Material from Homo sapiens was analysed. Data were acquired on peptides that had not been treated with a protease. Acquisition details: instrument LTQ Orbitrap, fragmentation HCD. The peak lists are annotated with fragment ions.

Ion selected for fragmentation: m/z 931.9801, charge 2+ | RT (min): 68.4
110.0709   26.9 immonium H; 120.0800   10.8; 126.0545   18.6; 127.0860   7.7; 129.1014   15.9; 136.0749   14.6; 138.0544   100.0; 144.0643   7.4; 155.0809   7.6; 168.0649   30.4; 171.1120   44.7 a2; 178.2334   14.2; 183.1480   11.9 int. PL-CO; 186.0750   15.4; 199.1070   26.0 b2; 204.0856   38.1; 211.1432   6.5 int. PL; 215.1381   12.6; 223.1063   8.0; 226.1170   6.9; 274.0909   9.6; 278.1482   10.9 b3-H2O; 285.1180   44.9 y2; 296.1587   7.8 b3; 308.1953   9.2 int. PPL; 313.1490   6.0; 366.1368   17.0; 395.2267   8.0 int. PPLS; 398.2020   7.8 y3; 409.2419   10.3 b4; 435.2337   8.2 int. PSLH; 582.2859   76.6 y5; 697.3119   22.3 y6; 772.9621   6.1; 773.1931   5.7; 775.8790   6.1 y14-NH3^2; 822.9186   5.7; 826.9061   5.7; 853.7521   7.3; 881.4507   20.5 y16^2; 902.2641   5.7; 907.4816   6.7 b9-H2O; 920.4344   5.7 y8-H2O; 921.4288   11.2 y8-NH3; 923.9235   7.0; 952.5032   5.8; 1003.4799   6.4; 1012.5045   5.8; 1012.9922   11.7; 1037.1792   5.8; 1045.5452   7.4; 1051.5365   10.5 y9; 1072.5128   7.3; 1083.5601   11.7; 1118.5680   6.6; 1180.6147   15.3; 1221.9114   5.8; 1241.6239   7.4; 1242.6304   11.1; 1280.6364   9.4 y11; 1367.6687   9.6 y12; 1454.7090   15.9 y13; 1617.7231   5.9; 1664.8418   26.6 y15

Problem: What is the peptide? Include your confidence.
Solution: TPPLSSTQLQIDPSLHE (prob. 99%)

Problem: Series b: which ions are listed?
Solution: b2, b3 and b4.

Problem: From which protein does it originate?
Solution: Basement membrane-specific heparan sulfate proteoglycan core protein (HSPG2, P98160), residues 563 to 579.

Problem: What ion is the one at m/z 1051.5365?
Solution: It is y9 at m/z 1051.5365: the last 9 residues (LQIDPSLHE), charge 1+.